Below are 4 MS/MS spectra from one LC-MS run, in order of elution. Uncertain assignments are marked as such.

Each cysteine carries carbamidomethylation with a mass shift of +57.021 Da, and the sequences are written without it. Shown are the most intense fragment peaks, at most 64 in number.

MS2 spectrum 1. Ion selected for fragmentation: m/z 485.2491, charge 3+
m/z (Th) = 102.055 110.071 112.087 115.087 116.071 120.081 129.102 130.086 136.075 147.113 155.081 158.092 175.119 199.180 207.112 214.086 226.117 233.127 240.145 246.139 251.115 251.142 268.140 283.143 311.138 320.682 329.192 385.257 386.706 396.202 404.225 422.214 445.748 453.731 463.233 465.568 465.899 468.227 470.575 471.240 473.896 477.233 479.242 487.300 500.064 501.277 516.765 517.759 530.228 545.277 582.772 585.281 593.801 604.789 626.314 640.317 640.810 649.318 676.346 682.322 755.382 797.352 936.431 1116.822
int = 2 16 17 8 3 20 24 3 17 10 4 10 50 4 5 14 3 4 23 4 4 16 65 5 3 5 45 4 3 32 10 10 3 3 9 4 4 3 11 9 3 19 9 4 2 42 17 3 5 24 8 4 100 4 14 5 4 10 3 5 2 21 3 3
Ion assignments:
y1 +R 175.119
y4 +GTA 404.225
y5 +P 501.277
y5^2 251.142
y6^2 +R 329.192
y7^2 +D 386.706
y9^2 +PY 516.765
y10^2 +G 545.277
y11^2 +P 593.801
y11^3 396.202
b2 +(-17.03)-QR 268.140
b4 +PG 422.214
b7 +PYD 797.352
b8^2 +R 477.233
b11^2 +PGT 604.789
b12^2 +A 640.317
y1-NH3 158.092
y6-NH3^2 320.682
y7-NH3 755.382
b2-NH3 251.115
b8-NH3 936.431
b8-H2O^2 468.227
a2 240.145
p-H2O^3 479.242
internal PG 155.081
internal PGPYD 530.228
imm R-NH3 112.087
imm Y 136.075
Rank 1: (-17.03)-QRPGPYDRPGTAR, near certain, 99%
Formula: C62H96N22O19
From protein: Heterogeneous nuclear ribonucleoprotein F (HNRNPF, P52597)

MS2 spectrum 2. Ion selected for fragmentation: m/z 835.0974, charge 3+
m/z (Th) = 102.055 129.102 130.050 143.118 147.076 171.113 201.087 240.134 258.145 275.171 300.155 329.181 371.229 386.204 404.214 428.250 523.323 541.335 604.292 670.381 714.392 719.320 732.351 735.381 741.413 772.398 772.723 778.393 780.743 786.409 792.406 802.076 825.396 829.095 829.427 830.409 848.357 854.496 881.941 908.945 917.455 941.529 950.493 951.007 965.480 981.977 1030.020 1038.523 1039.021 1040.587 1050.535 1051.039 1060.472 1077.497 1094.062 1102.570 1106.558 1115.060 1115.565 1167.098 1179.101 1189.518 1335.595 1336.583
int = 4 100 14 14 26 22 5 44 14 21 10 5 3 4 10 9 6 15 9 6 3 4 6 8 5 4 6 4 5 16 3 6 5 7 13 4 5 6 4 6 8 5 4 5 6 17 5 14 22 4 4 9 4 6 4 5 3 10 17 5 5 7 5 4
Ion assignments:
y1 +Q 147.076
y2 +K 275.171
y3 +E 404.214
y5 +AE 604.292
y6 +D 719.320
y7 +E 848.357
y9 +TK 1077.497
y11 +EE 1335.595
y12^2 +K 732.351
y14^2 +SV 825.396
y15^2 +L 881.941
y16^2 +A 917.455
y17^2 +E 981.977
y18^2 +L 1038.523
y19^2 +K 1102.570
y19^3 735.381
y20^2 +E 1167.098
y20^3 778.393
y21^3 +A 802.076
b2 +VA 171.113
b3 +E 300.155
b4 +K 428.250
b5 +L 541.335
b6 +E 670.381
b7 +A 741.413
b8 +L 854.496
b9 +S 941.529
b10 +V 1040.587
b17^2 950.493
b19^2 +AE 1050.535
b20^2 +E 1115.060
b21^2 +K 1179.101
y1-NH3 130.050
y2-NH3 258.145
y3-H2O 386.204
y9-NH3 1060.472
y10-NH3 1189.518
y16-NH3^2 908.945
y19-NH3^2 1094.062
b5-H2O 523.323
b20-NH3^2 1106.558
a2 143.118
p-H2O^3 829.095
p-NH3^3 829.427
internal AE 201.087
internal AEK 329.181
internal EKL 371.229
imm E 102.055
y18^2 M+1 1039.021
b19^2 M+1 1051.039
b20^2 M+1 1115.565
Rank 1: VAEKLEALSVKEETKEDAEEKQ, near certain, 99%
Formula: C106H179N27O42
From protein: Ran-specific GTPase-activating protein (RANBP1, P43487)

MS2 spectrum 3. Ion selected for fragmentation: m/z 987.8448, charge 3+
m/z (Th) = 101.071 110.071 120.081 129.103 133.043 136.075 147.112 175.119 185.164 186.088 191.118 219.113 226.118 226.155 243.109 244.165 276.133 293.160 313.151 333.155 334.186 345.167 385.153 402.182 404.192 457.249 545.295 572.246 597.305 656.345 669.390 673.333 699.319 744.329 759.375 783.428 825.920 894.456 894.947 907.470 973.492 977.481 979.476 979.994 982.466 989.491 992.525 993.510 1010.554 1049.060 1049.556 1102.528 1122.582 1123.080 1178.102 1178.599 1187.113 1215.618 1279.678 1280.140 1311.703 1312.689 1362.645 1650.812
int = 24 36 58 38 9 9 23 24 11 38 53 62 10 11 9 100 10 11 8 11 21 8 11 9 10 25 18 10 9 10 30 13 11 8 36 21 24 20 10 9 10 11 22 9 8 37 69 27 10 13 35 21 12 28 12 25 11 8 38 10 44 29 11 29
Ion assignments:
y1 +K 147.112
y2 +P 244.165
y7 669.390
y8 +N 783.428
y10 +VQ 1010.554
y13 +PGF 1311.703
y13^2 656.345
y16^2 +PQN 825.920
y17^2 +H 894.456
y19^2 +PV 992.525
y20^2 +L 1049.060
y21^2 +F 1122.582
b2 +AF 219.113
b3 +G 276.133
b4 +Q 404.192
b9 977.481
y1-H2O 129.103
y2-H2O 226.155
y22-NH3^2 1178.102
b6-NH3 572.246
b7-H2O 699.319
b14-H2O^2 759.375
a2 191.118
internal GQ 186.088
internal PQ 226.118
internal QN 243.109
internal PSGA 313.151
internal FGQ 333.155
internal PVH 334.186
imm Q 101.071
imm H 110.071
imm F 120.081
y20^2 M+1 1049.556
y21^2 M+1 1123.080
y22-NH3^2 M+1 1178.599
Rank 1: AFGQGQQFLPVHPQNPGFVQNPSGALPK isolated at M+1, likely, 80% / AFGQGQQFLPVHPQN(+0.98)PGFVQNPSGALPK, long shot, 5%
From protein: Pre-mRNA cleavage complex 2 protein Pcf11 (PCF11, O94913)

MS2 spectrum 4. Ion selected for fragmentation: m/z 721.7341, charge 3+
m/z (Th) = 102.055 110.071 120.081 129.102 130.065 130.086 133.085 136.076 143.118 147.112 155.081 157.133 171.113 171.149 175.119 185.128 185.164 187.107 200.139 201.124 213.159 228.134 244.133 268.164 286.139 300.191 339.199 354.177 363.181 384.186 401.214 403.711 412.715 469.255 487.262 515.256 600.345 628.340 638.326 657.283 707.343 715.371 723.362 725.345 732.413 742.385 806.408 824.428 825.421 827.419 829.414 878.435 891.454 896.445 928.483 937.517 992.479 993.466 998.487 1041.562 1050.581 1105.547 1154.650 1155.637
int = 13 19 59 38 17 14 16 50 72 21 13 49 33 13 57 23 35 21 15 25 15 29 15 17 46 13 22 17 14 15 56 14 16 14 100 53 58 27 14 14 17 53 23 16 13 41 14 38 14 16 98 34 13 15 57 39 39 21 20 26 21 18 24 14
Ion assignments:
y1 +R 175.119
y3 +PE 401.214
y4 +N 515.256
y5 +L 628.340
y6 +N 742.385
y7 +S 829.414
y8 +V 928.483
y9 +L 1041.562
y10 +L 1154.650
b2 +AI 185.128
b4 +PG 339.199
y3-NH3 384.186
y6-NH3^2 363.181
b10-NH3 806.408
a2 157.133
internal IPG 268.164
internal SVL 300.191
imm E 102.055
Rank 1: AIPGLAGAGN(+0.98)SVLLVSNLNPER, toss-up, 50% / AIPGLAGAGNSVLLVSNLNPER isolated at M+1, toss-up, 50%
From protein: Polypyrimidine tract-binding protein 1 (PTBP1, P26599)

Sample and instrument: The sample was obtained from Homo sapiens. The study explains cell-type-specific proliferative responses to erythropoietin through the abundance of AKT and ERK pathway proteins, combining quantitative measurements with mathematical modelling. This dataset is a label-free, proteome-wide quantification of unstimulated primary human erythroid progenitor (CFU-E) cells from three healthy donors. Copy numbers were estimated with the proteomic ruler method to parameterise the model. The sample: strain: primary erythroid progenitor (CFU-E) cells; material: whole cell lysate; clinical group: healthy donor; treatment: unstimulated, growth factor deprived; method: label-free LC-MS/MS, Q Exactive. Fragmentation technique: HCD.